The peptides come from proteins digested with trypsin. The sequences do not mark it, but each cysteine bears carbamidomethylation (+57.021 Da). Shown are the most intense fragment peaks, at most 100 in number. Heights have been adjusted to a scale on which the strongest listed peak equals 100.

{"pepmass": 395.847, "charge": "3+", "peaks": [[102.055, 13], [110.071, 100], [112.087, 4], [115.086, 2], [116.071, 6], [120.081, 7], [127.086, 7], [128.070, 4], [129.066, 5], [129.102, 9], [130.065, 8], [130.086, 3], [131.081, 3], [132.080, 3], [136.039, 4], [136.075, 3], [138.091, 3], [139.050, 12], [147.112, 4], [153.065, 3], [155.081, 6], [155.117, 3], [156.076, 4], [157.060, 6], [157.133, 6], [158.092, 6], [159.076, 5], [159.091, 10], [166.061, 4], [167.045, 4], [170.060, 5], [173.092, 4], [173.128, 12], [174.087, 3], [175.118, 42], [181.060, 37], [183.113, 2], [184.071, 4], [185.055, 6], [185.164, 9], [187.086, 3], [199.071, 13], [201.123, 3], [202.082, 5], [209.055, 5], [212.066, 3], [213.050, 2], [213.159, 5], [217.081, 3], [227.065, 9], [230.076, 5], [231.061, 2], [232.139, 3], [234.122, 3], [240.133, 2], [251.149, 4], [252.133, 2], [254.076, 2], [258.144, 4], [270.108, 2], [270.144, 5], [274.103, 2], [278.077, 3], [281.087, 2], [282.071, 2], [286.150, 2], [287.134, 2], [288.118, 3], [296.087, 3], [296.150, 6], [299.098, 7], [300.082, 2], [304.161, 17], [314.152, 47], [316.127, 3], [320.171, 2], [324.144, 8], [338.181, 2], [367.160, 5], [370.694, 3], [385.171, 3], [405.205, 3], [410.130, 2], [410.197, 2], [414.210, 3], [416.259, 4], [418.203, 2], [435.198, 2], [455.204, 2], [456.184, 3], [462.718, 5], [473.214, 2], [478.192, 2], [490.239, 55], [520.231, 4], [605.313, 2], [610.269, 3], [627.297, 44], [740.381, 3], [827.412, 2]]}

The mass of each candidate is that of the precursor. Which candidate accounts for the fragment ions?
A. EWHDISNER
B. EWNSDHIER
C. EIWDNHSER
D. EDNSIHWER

D fits best. A count of matched b and y ions gives 4 for A, 3 for B, 2 for C and 9 for D.

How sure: high
Annotated peaks: 175.118 (y1); 304.161 (y2); 490.239 (y3); 627.297 (y4); 314.152 (y4(2+)); 740.381 (y5); 370.694 (y5(2+)); 827.412 (y6); 414.210 (y6(2+)); 158.092 (y1-NH3); 286.150 (y2-H2O); 287.134 (y2-NH3); 473.214 (y3-NH3); 610.269 (y4-NH3); 405.205 (y6-H2O(2+)); 462.718 (y7-NH3(2+)); 520.231 (y8-NH3(2+)); 227.065 (b2-H2O); 102.055 (a1); 217.081 (a2); 173.128 (internal SI-CO); 174.087 (internal NS-CO); 183.113 (internal SI-H2O); 184.071 (internal NS-H2O); 201.123 (internal SI); 202.082 (internal NS); 230.076 (internal DN); 251.149 (internal IH); 296.150 (internal HW-CO); 316.127 (internal WE); 320.171 (internal SIH-H2O); 324.144 (internal HW); 338.181 (internal SIH); 110.071 (imm. H); 112.087 (imm. R-NH3); 159.091 (imm. W)